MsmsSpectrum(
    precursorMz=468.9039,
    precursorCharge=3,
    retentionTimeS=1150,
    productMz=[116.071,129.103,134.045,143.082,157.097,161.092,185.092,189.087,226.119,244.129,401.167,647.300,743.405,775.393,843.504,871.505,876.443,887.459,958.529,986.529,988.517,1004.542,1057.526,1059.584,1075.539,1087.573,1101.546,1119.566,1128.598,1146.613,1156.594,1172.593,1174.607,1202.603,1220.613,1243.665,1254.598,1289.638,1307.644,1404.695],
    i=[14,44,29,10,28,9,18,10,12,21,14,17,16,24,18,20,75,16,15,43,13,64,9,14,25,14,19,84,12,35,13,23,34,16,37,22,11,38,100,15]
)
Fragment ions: 134.045: y1; 647.300: y5; 775.393: y6; 876.443: y7; 1004.542: y8; 1119.566: y9; 1220.613: y10; 1307.644: y11; 185.092: b2; 401.167: b4; 1172.593: b10; 986.529: y8-H2O; 1101.546: y9-H2O; 1202.603: y10-H2O; 1289.638: y11-H2O; 157.097: a2; 1404.695: p; 161.092: internal ST-CO; 189.087: internal ST; 244.129: internal DK
Proposed peptides:
1) PSTDKTKREEVD (near certain)
Modified residues: none
Formula: C57H97N17O24
Precursor mass error: +0.5 ppm
Share of listed intensity explained: 65%
Cleavages seen: 9 of 11
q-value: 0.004
Protein match: Amelogenin, X isoform (AMELX, Q99217)
Position in protein: 180-191
Neutral mass: 1403.690 Da
Residues whose order the peaks leave open: R8-E10

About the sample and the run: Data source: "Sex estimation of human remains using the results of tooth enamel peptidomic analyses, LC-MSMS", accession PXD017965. The sample comes from Homo sapiens. Conditions of this sample: material: tooth enamel (archaeological remains). Enzyme: none (no digestion step). Spectra from Q Exactive.